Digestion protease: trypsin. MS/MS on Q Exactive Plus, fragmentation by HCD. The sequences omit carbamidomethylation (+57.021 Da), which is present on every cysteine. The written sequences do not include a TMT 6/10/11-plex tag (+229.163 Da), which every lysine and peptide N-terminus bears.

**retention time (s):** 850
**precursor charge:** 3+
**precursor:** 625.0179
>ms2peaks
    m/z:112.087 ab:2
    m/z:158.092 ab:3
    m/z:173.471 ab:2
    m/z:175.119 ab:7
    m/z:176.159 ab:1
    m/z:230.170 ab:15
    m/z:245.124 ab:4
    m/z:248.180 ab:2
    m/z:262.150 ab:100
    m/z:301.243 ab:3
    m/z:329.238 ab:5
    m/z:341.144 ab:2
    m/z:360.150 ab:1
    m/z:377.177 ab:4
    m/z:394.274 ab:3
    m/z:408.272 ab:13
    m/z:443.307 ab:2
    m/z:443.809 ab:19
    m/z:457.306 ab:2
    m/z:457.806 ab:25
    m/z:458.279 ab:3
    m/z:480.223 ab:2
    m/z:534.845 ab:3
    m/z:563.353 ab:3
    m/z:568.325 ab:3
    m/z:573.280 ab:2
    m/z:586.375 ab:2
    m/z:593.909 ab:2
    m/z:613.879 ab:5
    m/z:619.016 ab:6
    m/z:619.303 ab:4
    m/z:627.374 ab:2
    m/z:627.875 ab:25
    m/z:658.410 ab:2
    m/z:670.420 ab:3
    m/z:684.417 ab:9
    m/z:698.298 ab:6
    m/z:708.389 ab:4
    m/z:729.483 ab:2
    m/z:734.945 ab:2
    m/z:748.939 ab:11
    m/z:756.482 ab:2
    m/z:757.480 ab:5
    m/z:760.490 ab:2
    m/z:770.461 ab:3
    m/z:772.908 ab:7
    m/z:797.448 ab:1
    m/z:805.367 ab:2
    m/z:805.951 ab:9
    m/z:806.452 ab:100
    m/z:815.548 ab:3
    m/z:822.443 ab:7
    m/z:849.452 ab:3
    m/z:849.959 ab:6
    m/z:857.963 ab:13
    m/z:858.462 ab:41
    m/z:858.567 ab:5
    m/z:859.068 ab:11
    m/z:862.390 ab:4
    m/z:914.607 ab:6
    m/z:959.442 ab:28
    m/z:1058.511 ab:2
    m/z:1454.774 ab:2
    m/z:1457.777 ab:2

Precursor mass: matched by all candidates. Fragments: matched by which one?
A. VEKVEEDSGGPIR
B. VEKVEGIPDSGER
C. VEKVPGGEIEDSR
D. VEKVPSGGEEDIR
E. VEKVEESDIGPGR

C fits best.

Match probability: 99%
Peak assignments:
immonium R-NH3: 112.087
y1-NH3: 158.092
y1: 175.119
tag ion: 230.170
y2-NH3: 245.124
y2: 262.150
a1: 301.243
b1: 329.238
int(PGGE): 341.144
y3-NH3: 360.150
y3: 377.177
b3^2: 408.272
b4^2: 457.806
b2: 458.279
y9^2: 480.223
b6^2: 534.845
b7^2: 563.353
int(EKV): 586.375
prec-H2O^3: 619.016
y5: 619.303
b8^2: 627.875
b9^2: 684.417
y11^2: 708.389
b10^2: 748.939
y12^2: 772.908
b11-H2O^2: 797.448
y7: 805.367
b11^2: 806.452
y8: 862.390
b4: 914.607
y9: 959.442
y10: 1058.511